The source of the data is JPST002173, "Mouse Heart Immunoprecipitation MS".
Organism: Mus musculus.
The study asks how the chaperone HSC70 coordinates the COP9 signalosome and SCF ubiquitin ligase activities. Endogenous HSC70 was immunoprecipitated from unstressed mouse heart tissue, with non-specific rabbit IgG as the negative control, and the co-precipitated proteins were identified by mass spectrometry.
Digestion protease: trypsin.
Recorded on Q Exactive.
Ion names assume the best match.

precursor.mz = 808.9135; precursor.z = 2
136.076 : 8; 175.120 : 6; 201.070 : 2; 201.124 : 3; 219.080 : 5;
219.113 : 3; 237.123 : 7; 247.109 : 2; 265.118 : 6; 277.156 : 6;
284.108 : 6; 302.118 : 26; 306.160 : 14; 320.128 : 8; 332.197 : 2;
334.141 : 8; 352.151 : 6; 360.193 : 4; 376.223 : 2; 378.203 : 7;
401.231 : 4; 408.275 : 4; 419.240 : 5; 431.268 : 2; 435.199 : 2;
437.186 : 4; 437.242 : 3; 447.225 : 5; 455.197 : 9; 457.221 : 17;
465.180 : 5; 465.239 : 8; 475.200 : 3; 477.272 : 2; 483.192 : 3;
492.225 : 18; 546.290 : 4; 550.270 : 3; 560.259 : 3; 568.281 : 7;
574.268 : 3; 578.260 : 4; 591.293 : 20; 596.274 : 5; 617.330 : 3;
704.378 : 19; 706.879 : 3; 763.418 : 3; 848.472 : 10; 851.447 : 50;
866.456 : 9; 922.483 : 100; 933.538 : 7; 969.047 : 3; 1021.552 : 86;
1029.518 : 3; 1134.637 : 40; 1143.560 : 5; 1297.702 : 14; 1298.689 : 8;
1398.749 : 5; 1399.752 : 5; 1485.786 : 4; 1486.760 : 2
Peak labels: y1 (175.120), y2 (306.160), y3 (435.199), y4 (492.225), y5 (591.293), y6 (704.378), y7 (851.447), y8 (922.483), y9 (1021.552), y10 (1134.637), y11 (1297.702), y12 (1398.749), y13 (1485.786), b2 (219.080), b3 (320.128), b4 (483.192), b5 (596.274), y4-NH3 (475.200), y5-NH3 (574.268), b2-H2O (201.070), b3-H2O (302.118), b4-H2O (465.180), b5-H2O (578.260), a4 (455.197), a5 (568.281), int AF (219.113), int TY-CO (237.123), int TY-H2O (247.109), int TY (265.118), int YL (277.156), int AFI (332.197), int STY-H2O (334.141), int STY (352.151), int TYL-H2O (360.193), int YLV (376.223), int TYL (378.203), int LVAF (431.268), int STYL (465.239), int TYLV (477.272), imm. Y (136.076), y11 13C (1298.689), y12 13C (1399.752)
Peptide call: MSTYLVAFIVGEMR
ID confidence: very high
Alternatives: none found
Chemical formula: C73H117N17O20S2
Error: +1.4 ppm
Backbone bonds with an ion: 13 of 13
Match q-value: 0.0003
Species: Mus musculus